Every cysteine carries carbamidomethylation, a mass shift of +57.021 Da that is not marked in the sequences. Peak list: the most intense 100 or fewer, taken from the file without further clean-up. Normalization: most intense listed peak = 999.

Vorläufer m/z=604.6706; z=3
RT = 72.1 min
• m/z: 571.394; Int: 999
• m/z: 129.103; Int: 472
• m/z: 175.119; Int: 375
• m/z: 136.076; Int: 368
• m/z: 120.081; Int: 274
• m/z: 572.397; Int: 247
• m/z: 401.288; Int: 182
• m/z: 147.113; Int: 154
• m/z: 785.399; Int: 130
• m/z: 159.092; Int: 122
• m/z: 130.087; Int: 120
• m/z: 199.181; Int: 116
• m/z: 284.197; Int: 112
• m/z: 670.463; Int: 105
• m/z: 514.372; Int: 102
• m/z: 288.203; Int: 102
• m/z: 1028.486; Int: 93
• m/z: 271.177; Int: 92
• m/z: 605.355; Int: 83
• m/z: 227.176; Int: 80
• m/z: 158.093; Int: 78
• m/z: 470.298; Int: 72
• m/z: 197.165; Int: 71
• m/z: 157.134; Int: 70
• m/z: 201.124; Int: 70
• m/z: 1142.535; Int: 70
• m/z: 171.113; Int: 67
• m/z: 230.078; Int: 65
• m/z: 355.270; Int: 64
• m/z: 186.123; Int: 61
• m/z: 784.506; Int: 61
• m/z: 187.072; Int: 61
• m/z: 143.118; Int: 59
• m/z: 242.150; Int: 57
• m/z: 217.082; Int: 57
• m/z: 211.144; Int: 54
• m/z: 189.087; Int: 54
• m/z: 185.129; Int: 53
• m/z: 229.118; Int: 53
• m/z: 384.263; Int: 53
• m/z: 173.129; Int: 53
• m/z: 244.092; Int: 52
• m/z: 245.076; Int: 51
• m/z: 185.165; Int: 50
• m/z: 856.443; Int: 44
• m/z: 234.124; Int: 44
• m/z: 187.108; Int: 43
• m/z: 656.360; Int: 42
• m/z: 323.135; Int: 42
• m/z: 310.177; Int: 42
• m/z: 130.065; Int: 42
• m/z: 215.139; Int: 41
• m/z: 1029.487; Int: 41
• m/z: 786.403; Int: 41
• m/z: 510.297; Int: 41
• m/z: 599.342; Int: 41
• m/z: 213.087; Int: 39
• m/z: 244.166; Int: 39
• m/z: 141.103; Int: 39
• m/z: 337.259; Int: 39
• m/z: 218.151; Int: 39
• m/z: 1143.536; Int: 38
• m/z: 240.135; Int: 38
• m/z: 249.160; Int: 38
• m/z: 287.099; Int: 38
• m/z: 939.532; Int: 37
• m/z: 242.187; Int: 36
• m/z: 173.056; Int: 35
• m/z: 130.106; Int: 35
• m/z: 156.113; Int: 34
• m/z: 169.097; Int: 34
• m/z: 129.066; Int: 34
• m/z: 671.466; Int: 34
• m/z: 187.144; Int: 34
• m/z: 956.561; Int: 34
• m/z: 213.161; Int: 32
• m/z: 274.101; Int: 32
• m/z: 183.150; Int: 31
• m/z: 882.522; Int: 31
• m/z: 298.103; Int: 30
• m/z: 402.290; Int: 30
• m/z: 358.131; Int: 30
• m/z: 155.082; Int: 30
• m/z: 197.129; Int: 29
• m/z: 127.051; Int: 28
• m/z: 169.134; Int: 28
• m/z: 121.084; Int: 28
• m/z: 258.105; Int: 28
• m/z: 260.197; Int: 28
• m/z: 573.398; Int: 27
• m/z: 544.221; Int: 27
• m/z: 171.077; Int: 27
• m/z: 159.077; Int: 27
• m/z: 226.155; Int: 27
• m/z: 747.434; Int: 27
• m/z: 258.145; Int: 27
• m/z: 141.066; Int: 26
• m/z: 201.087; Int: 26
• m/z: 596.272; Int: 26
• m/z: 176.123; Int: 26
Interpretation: KLLDEGEAGDNVGLLLR
Probability: 99%
Modifications: none; Molecular formula: C78H134N22O27; Monoisotopic mass: 1810.9789 Da; Precursor error: +6.1 ppm; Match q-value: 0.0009; Order taken from the database: K1-L2, G9-D10
Assignments:
129.066,int. AG
143.118,int. GL-CO
158.093,y1-NH3
159.077,int. EG-CO
169.134,b3-H2O(2+)
171.113,int. GL
173.056,int. GD
175.119,y1
176.123,y1 13C
187.072,int. EG
199.181,int. LL-CO
201.087,int. EA
201.124,int. LD-CO
217.082,int. DE-CO
227.176,int. LL
229.118,int. LD
230.078,int. DN
242.187,b2
244.092,int. AGD
245.076,int. DE
271.177,y2-NH3
284.197,int. GLL
287.099,int. GDN
288.203,y2
337.259,b3-H2O
355.270,b3
384.263,y3-NH3
401.288,y3
402.290,y3 13C
470.298,b4
514.372,y4
571.394,y5
572.397,y5 13C
573.398,y5 13C2
599.342,b5
656.360,b6
670.463,y6
671.466,y6 13C
784.506,y7
785.399,b7
786.403,b7 13C
856.443,b8
939.532,y9-NH3
956.561,y9
1028.486,b10
1029.487,b10 13C
1142.535,b11
1143.536,b11 13C

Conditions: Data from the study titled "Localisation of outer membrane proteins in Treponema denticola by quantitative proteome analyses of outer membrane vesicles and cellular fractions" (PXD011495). Source species: Treponema denticola ATCC 35405. Sample details: strain: ATCC 35405. The enzyme used for digestion was trypsin. The mass spectrometer used was Q Exactive, with HCD as the fragmentation method.